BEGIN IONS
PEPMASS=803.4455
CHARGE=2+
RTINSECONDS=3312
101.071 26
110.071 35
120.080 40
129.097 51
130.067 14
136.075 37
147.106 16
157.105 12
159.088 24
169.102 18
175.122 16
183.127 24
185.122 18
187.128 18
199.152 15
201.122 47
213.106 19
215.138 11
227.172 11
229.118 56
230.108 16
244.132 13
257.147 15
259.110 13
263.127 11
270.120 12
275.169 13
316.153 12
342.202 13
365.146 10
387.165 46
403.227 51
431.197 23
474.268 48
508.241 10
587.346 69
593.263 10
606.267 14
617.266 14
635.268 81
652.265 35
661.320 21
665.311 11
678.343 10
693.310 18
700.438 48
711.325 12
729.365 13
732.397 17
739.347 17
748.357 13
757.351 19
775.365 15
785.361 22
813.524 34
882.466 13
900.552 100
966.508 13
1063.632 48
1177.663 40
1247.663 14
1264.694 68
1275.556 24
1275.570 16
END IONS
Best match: IDISNYSLILAGAQK [very strong, 99%]
Modified residues: none
Molecular formula: C72H120N18O23
Theoretical neutral mass: 1604.8774 Da
Precursor error: -0.6 ppm
Share of listed intensity explained: 46%
Cleavages seen: 11 of 14
Order not fixed by the main ion series: I1-D2, G12-A13, Q14-K15
Identified fragments: {"y9": 900.552, "y6": 587.346, "y12": 1264.694, "b2": 229.118, "y4": 403.227, "y7": 700.438, "y10": 1063.632, "y5": 474.268, "a2": 201.122, "y11": 1177.663, "imm. Y": 136.075, "y8": 813.524, "imm. Q": 101.071, "b7-18": 775.365, "y12-17": 1247.663, "b3": 342.202, "y2": 275.169, "int DIS": 316.153, "int SNY": 365.146}

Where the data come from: Proteins were digested with trypsin.